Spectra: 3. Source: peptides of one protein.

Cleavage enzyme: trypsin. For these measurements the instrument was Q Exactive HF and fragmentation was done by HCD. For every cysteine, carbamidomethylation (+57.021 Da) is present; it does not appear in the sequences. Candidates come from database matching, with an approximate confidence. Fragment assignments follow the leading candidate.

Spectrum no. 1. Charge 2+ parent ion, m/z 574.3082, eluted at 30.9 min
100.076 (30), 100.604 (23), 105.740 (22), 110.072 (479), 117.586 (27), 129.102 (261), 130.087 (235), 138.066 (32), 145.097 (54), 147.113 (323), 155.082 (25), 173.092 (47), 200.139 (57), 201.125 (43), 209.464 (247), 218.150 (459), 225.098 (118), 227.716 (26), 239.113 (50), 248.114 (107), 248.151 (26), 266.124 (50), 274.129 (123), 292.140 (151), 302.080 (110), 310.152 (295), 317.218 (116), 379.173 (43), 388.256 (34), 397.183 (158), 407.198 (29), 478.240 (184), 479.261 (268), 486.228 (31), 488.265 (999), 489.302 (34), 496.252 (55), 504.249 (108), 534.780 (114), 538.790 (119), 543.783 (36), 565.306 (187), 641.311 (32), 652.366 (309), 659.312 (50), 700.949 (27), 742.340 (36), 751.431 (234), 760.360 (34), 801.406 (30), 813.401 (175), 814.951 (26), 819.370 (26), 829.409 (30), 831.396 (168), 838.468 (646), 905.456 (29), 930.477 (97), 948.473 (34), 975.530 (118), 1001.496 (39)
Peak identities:
ion	m/z
immonium H	110.072
y1-H2O	129.102
y1-NH3	130.087
a2	145.097
y1	147.113
b2-H2O	155.082
b2	173.092
y2-H2O	200.139
y2-NH3	201.125
y2	218.150
internal-HS	225.098
internal-TH	239.113
b3-H2O	292.140
b3	310.152
y3	317.218
b4-H2O	379.173
y4	388.256
b4	397.183
b8-H2O^2+	407.198
b5-H2O	478.240
y9-H2O^2+	479.261
y9^2+	488.265
y5	489.302
b5	496.252
y10^2+	538.790
precursor-H2O^2+	565.306
b6-H2O	641.311
y6	652.366
b6	659.312
y7	751.431
b7	760.360
b8	831.396
y8	838.468
b9	930.477
y9	975.530
b10	1001.496
Candidates, best first:
#1 ATHSVYTAVAK	0.99

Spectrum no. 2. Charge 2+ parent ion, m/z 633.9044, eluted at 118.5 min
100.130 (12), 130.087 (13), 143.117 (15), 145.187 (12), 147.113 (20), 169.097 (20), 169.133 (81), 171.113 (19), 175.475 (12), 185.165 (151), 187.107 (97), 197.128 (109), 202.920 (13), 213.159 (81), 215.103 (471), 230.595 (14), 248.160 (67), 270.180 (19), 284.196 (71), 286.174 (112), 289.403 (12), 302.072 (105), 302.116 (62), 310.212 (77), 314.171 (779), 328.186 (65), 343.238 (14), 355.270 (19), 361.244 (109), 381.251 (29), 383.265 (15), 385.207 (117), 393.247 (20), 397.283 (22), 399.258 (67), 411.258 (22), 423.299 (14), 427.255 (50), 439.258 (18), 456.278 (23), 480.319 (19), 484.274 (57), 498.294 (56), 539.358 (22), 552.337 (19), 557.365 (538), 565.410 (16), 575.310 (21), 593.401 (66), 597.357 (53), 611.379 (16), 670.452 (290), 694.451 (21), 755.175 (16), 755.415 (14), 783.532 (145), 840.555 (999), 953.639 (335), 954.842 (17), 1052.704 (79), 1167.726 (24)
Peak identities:
ion	m/z
y1-NH3	130.087
internal-LG-CO	143.117
y1	147.113
internal-PV-CO	169.133
internal-LG	171.113
internal-VL-CO	185.165
a2	187.107
internal-PV	197.128
internal-VL	213.159
b2	215.103
y2	248.160
internal-VLG	270.180
internal-LGI	284.196
a3	286.174
internal-LPV	310.212
b3	314.171
internal-DVL	328.186
y3-H2O	343.238
y3	361.244
internal-GILP	381.251
y7-H2O^2+	383.265
internal-DVLG	385.207
internal-LGIL	397.283
a4	399.258
internal-PVLT	411.258
internal-ILPV	423.299
b4	427.255
a5	456.278
b5	484.274
y5-H2O	539.358
y5	557.365
b6	597.357
y6	670.452
y7	783.532
y8	840.555
y9	953.639
y10	1052.704
y11	1167.726
Candidates, best first:
#1 VDVLGILPVLTK	0.99

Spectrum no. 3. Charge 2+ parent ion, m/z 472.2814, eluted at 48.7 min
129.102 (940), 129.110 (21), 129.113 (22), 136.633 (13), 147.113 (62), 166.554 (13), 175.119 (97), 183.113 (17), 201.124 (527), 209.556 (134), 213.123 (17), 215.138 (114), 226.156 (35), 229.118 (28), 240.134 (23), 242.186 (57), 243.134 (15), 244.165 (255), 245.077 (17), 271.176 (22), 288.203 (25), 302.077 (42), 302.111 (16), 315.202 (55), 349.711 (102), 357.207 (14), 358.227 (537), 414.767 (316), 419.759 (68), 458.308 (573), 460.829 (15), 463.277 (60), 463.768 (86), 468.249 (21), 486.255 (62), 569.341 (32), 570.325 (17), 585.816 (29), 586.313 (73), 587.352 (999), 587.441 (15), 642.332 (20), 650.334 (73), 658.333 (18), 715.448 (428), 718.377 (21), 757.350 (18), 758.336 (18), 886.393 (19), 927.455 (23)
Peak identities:
ion	m/z
immonium R	129.113
y1	175.119
a2	201.124
b2	229.118
internal-LK	242.186
y2-NH3	271.176
y2	288.203
y6-NH3^2+	349.711
y6^2+	358.227
y7^2+	414.767
y4	458.308
precursor-H2O^2+	463.277
precursor-NH3^2+	463.768
b4-H2O	468.249
b4	486.255
y5-H2O	569.341
y5-NH3	570.325
y5	587.352
y6	715.448
Candidates, best first:
#1 DLKEGIIR	0.99

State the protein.
ATPase (BSQ50_11925, A0A3Q8CDH6, Liquorilactobacillus nagelii).

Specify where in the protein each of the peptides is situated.
DLKEGIIR (73-80), VDVLGILPVLTK (184-195), ATHSVYTAVAK (247-257).

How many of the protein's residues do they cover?
covered=31; length=266 residues; coverage=12%